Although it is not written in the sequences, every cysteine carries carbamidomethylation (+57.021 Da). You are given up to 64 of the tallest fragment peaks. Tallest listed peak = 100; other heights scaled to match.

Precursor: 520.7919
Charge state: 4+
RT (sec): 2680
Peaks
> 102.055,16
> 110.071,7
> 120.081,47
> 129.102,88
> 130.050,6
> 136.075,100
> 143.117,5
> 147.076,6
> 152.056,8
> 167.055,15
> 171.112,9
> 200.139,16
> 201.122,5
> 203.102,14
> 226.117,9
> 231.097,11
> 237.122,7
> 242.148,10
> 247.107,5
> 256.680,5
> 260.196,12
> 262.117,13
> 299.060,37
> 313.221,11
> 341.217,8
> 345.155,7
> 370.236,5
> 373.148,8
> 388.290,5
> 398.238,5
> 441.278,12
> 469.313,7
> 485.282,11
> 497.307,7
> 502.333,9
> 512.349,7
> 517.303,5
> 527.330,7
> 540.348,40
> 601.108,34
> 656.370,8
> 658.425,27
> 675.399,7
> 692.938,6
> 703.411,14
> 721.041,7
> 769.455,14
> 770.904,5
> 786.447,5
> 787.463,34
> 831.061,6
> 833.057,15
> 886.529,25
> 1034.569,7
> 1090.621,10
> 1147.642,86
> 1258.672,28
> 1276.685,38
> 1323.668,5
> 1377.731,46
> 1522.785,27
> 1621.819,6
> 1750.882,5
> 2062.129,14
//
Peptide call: AKLGAVYTEGGFVEGVNKKL (confidence 99%)
Mods: none
Monoisotopic mass: 2079.1364 Da
Explained intensity: 66%
Protein's organism: Mus musculus
Precursor neutral mass: 2079.138 Da
Fragment ions: y2 at 260.196; y3 at 388.290; y4 at 502.333; y6 at 658.425; y7 at 787.463; y8 at 886.529; y9 2+ at 517.303; y10 at 1090.621; y11 at 1147.642; y12 at 1276.685; y13 at 1377.731; y14 2+ at 770.904; b2 at 200.139; b3 at 313.221; b5 at 441.278; b6 at 540.348; b7 at 703.411; y7-H2O at 769.455; y12-H2O at 1258.672; y14-H2O at 1522.785; y17-NH3 at 1750.882; b8-H2O at 786.447; a6 at 512.349; LG-CO internal at 143.117; LG internal at 171.112; TE-CO internal at 203.102; TE internal at 231.097; LGA internal at 242.148; GGF internal at 262.117; LGAV internal at 341.217; E immonium at 102.055; F immonium at 120.081; Y immonium at 136.075

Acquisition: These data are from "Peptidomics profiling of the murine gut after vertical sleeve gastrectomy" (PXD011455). In terms of species, the sample is from Mus musculus. Recorded for this sample: extract: 80% acetonitrile supernatant, HLB solid phase extraction, reduced and alkylated peptides. The peptides were analyzed without enzymatic digestion. Mass spectrometer used: Q Exactive.